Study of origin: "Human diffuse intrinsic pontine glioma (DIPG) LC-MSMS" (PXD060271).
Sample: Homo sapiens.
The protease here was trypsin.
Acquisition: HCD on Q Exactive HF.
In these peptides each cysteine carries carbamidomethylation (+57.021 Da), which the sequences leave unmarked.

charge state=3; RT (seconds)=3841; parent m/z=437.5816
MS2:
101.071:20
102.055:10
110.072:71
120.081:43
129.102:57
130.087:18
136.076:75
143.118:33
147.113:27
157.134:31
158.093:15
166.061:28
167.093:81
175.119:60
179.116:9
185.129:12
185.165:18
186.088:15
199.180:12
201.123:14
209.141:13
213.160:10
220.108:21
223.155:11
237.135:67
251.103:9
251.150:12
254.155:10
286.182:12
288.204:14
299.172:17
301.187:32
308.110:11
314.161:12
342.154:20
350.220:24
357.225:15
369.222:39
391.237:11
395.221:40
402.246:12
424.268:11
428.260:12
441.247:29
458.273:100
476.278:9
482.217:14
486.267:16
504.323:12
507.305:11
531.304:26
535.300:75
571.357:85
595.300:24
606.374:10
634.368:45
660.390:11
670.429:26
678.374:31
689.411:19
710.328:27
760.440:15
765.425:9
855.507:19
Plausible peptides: {"K[Methyl]VHQVTMTQPK": "speculative"}
Peak labels:
ion	m/z
Q immonium	101.071
H immonium	110.072
y1-H2O	129.102
y1-NH3	130.087
y1	147.113
y4²⁺	237.135
b4²⁺	254.155
b4	507.305
b5	606.374
b6-H2O	689.411